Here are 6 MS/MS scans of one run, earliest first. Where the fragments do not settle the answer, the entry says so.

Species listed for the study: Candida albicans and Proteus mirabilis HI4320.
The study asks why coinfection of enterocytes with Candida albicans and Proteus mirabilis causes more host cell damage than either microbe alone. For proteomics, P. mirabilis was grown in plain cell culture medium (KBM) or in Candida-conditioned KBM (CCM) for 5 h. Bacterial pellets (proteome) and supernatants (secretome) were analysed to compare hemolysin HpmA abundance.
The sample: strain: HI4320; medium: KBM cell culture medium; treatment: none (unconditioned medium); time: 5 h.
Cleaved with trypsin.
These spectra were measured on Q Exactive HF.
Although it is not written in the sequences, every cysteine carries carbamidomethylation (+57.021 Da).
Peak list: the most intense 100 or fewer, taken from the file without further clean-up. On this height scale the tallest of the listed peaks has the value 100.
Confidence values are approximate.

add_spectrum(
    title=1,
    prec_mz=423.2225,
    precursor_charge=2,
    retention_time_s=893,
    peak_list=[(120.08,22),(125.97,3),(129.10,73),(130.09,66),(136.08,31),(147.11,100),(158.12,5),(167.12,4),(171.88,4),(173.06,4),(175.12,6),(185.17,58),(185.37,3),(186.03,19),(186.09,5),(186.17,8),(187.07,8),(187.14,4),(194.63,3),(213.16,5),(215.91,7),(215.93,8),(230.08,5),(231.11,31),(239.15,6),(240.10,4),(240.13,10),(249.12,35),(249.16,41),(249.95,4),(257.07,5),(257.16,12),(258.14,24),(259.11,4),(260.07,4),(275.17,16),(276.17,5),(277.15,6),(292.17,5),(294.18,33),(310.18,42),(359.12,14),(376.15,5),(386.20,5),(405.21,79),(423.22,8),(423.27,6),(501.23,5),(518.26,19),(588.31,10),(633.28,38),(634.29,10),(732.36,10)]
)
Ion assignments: 129.10 is y1-H2O, 130.09 is y1-NH3, 147.11 is y1, 173.06 is int DG, 185.17 is a2, 187.07 is int GE, 213.16 is b2, 230.08 is int DGG, 257.16 is y2-H2O, 258.14 is y2-NH3, 275.17 is y2, 276.17 is y2 13C, 310.18 is b3-H2O, 359.12 is int DGGE, 386.20 is y3-H2O, 501.23 is y5-NH3, 518.26 is y5, 633.28 is y6, 634.29 is y6 13C, 732.36 is y7
Best match: LVDGGEQK (confidence 90%)
Explained intensity: 55% | Bonds covered: 5 of 7 | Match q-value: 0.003 | From protein: Bifunctional polymyxin resistance protein ArnA (arnA, B4ETL7) | Neutral mass: 844.430 Da | Order taken from the database: G4-E6

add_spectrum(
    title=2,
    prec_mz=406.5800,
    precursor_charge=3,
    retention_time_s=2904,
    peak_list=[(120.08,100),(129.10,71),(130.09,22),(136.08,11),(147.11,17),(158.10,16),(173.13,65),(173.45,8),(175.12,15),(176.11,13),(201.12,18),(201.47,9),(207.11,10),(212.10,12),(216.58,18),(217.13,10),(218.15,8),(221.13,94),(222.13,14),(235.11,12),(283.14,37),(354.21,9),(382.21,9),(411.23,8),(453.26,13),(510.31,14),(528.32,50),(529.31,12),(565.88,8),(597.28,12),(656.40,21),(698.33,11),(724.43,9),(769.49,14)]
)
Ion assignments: none
Best match: unassigned
Neutral mass: 1216.718 Da

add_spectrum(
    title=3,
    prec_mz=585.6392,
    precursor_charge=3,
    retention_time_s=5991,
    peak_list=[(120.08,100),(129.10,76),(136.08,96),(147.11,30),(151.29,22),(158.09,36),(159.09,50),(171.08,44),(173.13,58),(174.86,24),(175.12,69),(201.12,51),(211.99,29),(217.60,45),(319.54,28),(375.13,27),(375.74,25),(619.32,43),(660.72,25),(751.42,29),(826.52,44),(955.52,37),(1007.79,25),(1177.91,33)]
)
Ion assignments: none
Best match: no reliable match
Neutral mass: 1753.896 Da

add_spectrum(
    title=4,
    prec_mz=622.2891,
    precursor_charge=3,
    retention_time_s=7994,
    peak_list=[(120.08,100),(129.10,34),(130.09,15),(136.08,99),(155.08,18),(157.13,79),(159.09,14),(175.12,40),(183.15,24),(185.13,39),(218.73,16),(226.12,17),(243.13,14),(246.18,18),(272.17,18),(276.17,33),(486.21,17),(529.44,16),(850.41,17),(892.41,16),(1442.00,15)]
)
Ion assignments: none
Best match: not identified
Neutral mass: 1863.845 Da

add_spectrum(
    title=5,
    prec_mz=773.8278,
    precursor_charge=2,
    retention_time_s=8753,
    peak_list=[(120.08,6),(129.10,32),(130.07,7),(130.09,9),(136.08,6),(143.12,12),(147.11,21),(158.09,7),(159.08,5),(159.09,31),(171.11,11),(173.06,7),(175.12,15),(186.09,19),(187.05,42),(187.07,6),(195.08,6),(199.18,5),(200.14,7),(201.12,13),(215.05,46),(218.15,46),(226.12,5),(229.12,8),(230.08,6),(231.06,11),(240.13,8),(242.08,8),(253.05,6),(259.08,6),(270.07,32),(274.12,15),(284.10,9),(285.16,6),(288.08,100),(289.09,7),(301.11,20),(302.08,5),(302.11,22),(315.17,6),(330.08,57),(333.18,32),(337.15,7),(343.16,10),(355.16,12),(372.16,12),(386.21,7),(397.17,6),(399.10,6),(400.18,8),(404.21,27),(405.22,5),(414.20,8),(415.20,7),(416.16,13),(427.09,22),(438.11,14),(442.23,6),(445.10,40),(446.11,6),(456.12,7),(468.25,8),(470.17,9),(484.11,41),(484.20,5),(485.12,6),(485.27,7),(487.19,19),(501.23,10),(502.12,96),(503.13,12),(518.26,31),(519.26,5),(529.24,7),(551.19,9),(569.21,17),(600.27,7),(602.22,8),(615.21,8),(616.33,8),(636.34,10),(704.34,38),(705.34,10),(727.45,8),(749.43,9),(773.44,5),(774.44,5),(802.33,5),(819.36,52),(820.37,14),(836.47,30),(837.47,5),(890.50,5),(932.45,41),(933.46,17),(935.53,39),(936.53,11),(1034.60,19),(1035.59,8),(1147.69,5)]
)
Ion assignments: none
Best match: no reliable match
Neutral mass: 1545.641 Da

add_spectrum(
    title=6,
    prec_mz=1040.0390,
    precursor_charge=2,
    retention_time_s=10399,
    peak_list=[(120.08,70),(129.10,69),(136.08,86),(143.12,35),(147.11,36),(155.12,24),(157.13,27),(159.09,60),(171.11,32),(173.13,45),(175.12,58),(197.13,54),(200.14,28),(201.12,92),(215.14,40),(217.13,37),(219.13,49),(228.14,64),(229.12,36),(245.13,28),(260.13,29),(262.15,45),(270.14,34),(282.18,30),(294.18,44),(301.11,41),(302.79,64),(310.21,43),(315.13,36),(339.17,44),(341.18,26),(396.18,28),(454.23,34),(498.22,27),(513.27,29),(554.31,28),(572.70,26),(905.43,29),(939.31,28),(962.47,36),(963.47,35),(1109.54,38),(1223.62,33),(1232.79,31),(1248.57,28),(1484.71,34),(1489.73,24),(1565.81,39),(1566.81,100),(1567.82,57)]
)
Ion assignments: none
Best match: no confident match
Neutral mass: 2078.063 Da